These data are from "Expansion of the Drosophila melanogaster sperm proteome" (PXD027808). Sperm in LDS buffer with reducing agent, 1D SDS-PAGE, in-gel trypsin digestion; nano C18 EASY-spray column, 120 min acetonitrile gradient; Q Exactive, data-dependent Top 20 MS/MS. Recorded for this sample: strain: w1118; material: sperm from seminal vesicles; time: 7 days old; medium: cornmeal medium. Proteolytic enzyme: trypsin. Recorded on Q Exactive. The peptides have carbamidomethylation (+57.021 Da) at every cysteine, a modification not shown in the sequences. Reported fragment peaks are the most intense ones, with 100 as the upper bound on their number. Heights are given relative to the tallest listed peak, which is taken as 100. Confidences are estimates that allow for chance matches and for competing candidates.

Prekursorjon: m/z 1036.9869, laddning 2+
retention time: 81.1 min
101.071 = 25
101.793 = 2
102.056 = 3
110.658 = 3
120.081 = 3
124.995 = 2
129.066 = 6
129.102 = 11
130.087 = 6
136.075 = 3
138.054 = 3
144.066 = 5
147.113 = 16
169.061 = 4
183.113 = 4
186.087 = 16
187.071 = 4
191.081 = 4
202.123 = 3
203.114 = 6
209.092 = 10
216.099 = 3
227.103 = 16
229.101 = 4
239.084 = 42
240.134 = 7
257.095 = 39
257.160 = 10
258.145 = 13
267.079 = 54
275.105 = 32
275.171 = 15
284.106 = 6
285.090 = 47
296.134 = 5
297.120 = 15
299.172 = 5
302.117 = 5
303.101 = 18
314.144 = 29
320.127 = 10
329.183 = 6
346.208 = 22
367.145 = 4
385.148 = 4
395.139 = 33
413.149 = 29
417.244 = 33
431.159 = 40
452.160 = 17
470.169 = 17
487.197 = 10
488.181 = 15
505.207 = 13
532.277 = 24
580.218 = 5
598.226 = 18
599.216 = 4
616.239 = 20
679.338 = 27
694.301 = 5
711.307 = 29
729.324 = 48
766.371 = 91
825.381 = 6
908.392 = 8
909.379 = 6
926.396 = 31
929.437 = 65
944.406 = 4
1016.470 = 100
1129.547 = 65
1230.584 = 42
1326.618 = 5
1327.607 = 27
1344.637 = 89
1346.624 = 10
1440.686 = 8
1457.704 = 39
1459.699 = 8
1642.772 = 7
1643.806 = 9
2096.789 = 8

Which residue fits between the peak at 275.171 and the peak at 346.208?
The spacing comes out at 71.037. That corresponds to alanine (A), residue mass 71.037.

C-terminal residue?
That is lysine (K).

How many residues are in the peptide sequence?
18 residues in total.

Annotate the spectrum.
101.07 (imm. Q), 102.06 (imm. E), 120.08 (imm. F), 129.10 (y1-H2O), 130.09 (y1-NH3), 136.08 (imm. Y), 147.11 (y1), 186.09 (internal QG), 187.07 (internal DA), 216.10 (internal NT), 257.16 (y2-H2O), 258.15 (y2-NH3), 275.11 (a2), 275.17 (y2), 285.09 (b2-H2O), 299.17 (internal GQL), 303.10 (b2), 314.14 (internal QGQ), 329.18 (y3-NH3), 346.21 (y3), 413.15 (b3-H2O), 417.24 (y4), 431.16 (b3), 470.17 (b4-H2O), 488.18 (b4), 532.28 (y5), 598.23 (b5-H2O), 599.22 (b5-NH3), 616.24 (b5), 679.34 (y6), 711.31 (b6-H2O), 729.32 (b6), 766.37 (y7), 926.40 (b8-H2O), 929.44 (y8), 944.41 (b8), 1016.47 (y9), 1129.55 (y10), 1230.58 (y11), 1326.62 (y12-H2O), 1327.61 (y12-NH3), 1344.64 (y12), 1440.69 (y13-NH3), 1457.70 (y13)

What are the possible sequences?
(+26)-EM(ox)QGQLNTLSYSFDAAQK
Confidence in the match: 85%

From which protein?
AT20528p (CG3213, A9UN17), residues 637 to 654 (not unique: other genes encoding it, 1).

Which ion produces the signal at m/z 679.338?
The signal at m/z 679.338 corresponds to y6, namely the last 6 residues (FDAAQK), charge 1+.